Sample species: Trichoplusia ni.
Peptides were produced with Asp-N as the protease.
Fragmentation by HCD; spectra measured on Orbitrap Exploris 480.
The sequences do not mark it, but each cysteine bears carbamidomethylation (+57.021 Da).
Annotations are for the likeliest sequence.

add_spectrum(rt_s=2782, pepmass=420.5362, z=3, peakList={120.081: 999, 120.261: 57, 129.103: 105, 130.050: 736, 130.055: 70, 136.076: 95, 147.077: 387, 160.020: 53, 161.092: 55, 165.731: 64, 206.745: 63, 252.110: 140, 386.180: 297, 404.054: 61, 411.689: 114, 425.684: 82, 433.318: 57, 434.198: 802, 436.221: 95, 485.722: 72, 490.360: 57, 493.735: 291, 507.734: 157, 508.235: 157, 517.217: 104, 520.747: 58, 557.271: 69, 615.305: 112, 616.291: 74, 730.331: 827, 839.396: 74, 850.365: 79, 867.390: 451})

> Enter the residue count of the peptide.
10 residues in total.

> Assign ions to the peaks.
120.081 imm. F; 130.050 y_1-NH3; 147.077 y_1; 252.110 int. NH; 386.180 b_3; 425.684 b_7-NH3++; 434.198 b_7++; 507.734 b_8++; 508.235 b_8++ isotope; 517.217 b_4; 557.271 b_9++; 616.291 b_5; 730.331 b_6; 839.396 a_7; 850.365 b_7-NH3; 867.390 b_7

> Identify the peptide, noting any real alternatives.
DNRMVNHFVQ
ID confidence: secure, 99%
Other contenders: none

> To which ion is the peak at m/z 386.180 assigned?
At m/z 386.180 the ion is b_3, which denotes the first 3 residues (DNR), charge 1+.